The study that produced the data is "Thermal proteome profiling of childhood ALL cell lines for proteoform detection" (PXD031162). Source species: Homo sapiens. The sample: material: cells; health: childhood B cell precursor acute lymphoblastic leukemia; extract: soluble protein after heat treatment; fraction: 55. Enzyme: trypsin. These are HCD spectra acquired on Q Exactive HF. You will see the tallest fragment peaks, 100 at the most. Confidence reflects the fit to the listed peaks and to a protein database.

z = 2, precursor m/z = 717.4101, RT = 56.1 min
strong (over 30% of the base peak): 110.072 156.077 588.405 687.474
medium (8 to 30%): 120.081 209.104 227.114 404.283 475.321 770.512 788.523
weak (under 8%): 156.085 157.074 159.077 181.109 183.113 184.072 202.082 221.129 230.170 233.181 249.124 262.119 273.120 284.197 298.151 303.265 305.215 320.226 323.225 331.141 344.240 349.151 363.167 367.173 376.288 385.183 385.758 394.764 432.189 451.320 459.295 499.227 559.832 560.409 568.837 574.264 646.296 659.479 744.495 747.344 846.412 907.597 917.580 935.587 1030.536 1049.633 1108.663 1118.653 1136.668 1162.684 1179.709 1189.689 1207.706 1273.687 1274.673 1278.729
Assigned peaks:
156.077,y1
227.114,y2
298.151,y3
385.183,y4
499.227,y5
646.296,y6
747.344,y7
846.412,y8
1030.536,y10
404.283,b1
475.321,b2
588.405,b3
687.474,b4
788.523,b5
935.587,b6
1049.633,b7
1136.668,b8
1207.706,b9
1278.729,b10
209.104,y2-H2O
367.173,y4-H2O
770.512,b5-H2O
917.580,b6-H2O
1118.653,b8-H2O
1189.689,b9-H2O
376.288,a1
560.409,a3
659.479,a4
907.597,a6
1108.663,a8
1179.709,a9
159.077,int. SA
184.072,int. NS-H2O
202.082,int. NS
221.129,int. TF-CO
249.124,int. TF
262.119,int. FN
273.120,int. NSA
284.197,int. ALV
331.141,int. FNS-H2O
349.151,int. FNS
363.167,int. TFN
110.072,immonium H
120.081,immonium F
305.215,intact tag
Proposed peptide: [+304.2071]-VALVTFNSAAH - 99%
PTMs: a TMTpro tag on the N-terminus
Elemental formula: C59[13C]7H105N15[15N]2O18
Calculated monoisotopic mass: 1432.7999 Da
Share of listed intensity explained: 90%
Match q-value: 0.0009
Protein match: Cullin-associated NEDD8-dissociated protein 1 (CAND1, Q86VP6)
Location: 1025-1035
Cleavage: one end was not made by the enzyme
Residues whose order the peaks leave open: none